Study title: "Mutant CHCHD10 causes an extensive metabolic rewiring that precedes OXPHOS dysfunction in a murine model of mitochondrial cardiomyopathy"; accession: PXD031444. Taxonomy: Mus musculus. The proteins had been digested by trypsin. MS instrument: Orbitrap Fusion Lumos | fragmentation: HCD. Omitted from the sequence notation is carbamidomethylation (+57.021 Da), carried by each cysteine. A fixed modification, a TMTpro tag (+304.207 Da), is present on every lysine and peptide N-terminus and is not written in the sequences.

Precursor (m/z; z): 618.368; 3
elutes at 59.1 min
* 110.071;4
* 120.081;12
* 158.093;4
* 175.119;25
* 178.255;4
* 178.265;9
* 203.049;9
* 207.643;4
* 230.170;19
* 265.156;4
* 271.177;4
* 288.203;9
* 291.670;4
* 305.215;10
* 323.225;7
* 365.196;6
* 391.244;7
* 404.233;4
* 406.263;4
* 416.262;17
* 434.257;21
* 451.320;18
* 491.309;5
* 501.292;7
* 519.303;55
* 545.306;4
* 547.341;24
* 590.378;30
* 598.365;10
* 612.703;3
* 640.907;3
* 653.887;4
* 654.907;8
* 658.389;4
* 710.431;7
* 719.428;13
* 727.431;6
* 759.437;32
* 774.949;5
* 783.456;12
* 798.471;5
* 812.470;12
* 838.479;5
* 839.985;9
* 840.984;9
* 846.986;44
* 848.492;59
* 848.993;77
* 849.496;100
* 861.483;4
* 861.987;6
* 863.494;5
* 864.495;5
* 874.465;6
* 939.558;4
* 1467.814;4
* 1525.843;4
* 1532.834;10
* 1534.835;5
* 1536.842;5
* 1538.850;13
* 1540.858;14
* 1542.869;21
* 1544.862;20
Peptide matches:
- EIKDTIEQLR - fairly confident
PTMs: only the fixed ones; Elemental formula: C69[13C]14H143N17[15N]4O25; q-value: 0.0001; Source protein: DnaJ homolog subfamily C member 28 (Dnajc28, Q8VCE1); Location: 262-271; Organism: Mus musculus; Measured neutral mass: 1852.082 Da; Stretches of unproven order: none
Peak annotations:
175.119 → y1+
288.203 → y2+
416.262 → y3+
545.306 → y4+
658.389 → y5+
759.437 → y6+
874.465 → y7+
653.887 → y8++
710.431 → y9++
434.257 → b1+
547.341 → b2+
598.365 → b5++
654.907 → b6++
719.428 → b7++
783.456 → b8++
158.093 → y1-NH3+
271.177 → y2-NH3+
774.949 → b8-NH3++
406.263 → a1+
305.215 → intact tag